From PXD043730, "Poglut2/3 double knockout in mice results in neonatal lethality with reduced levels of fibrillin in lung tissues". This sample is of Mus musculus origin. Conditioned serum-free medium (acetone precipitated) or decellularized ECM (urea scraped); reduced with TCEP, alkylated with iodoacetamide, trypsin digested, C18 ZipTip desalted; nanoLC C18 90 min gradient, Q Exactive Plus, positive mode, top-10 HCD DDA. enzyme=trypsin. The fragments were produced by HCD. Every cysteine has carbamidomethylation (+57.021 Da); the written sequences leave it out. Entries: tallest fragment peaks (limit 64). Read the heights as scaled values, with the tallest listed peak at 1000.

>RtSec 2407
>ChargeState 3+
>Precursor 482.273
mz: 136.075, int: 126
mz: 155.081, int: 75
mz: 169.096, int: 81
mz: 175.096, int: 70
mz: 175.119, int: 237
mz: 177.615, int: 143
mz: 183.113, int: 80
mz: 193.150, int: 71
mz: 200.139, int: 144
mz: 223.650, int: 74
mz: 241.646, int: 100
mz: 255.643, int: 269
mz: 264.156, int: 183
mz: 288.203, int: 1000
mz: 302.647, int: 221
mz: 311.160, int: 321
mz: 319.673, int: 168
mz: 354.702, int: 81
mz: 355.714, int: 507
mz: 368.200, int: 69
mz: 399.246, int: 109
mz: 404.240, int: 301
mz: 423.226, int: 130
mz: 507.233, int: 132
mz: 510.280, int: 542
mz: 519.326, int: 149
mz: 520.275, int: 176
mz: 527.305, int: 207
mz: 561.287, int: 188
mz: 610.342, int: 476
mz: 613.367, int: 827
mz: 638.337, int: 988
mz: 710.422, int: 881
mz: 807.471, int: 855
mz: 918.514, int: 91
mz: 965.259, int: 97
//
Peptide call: ARGPQQPPPLDLR (99%)
PTMs: none
Molecular formula: C63H105N21O18
Theoretical neutral mass: 1443.7946 Da
Intensity explained: 78%
Bonds covered: 6 of 12
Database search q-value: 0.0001
Observed mass: 1443.797 Da
Annotated peaks: GP internal at 155.081 | y1 at 175.119 | b5++ at 255.643 | y2 at 288.203 | b6-NH3++ at 311.160 | b6++ at 319.673 | y6++ at 355.714 | b7++ at 368.200 | y7++ at 404.240 | PPLD internal at 423.226 | b5 at 510.280 | PPPLD internal at 520.275 | a6 at 610.342 | y5 at 613.367 | b6 at 638.337 | y6 at 710.422 | y7 at 807.471 | y8-NH3 at 918.514